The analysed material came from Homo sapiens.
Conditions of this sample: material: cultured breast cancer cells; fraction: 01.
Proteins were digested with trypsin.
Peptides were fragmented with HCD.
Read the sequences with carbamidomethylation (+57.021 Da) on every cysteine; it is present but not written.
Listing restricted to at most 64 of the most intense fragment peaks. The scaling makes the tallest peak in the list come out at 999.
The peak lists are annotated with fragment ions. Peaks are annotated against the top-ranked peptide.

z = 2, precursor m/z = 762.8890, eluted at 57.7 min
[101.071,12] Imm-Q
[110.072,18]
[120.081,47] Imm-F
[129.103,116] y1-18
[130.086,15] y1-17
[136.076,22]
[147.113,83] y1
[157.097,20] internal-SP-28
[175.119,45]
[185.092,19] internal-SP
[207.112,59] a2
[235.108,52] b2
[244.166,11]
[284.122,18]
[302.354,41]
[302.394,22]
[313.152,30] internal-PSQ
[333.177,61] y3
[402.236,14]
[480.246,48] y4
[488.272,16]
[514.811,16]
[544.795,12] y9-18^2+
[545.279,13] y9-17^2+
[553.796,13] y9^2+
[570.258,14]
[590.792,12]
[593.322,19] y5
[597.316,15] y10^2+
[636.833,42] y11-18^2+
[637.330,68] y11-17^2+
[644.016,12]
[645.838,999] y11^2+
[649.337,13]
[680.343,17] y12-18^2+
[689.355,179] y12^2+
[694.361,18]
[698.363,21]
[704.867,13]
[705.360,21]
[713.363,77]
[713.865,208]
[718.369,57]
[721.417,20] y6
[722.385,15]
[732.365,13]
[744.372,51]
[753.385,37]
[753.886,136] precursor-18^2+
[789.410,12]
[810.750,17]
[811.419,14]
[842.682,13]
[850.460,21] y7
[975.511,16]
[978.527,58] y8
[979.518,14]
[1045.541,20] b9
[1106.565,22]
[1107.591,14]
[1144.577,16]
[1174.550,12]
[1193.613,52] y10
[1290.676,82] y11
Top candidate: FSPSQQEKLFGEK (confidence 99%)
Calculated mass: 1523.7620 Da | Precursor mass error: +0.9 ppm | Intensity explained: 71% | Taxon: Homo sapiens